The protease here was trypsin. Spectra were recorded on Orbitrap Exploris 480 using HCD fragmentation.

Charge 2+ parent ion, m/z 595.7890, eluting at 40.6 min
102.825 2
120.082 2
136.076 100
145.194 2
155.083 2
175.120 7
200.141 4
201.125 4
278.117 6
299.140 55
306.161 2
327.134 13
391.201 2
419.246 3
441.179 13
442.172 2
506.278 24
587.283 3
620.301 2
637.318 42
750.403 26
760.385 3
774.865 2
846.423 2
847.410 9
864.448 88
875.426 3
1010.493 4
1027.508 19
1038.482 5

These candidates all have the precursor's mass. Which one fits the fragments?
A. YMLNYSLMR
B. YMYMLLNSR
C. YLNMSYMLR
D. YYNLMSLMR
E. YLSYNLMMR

Chosen: D (YYNLMSLMR).

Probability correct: 0.99
Identified fragments: 175.120 = y1 +R; 306.161 = y2 +M; 419.246 = y3 +L; 506.278 = y4 +S; 637.318 = y5 +M; 750.403 = y6 +L; 864.448 = y7 +N; 1027.508 = y8 +Y; 327.134 = b2 +YY; 441.179 = b3 +N; 1010.493 = y8-NH3; 299.140 = a2; 587.283 = precursor-NH3++; 201.125 = int(SL); 278.117 = int(YN); 391.201 = int(YNL); 136.076 = immonium Y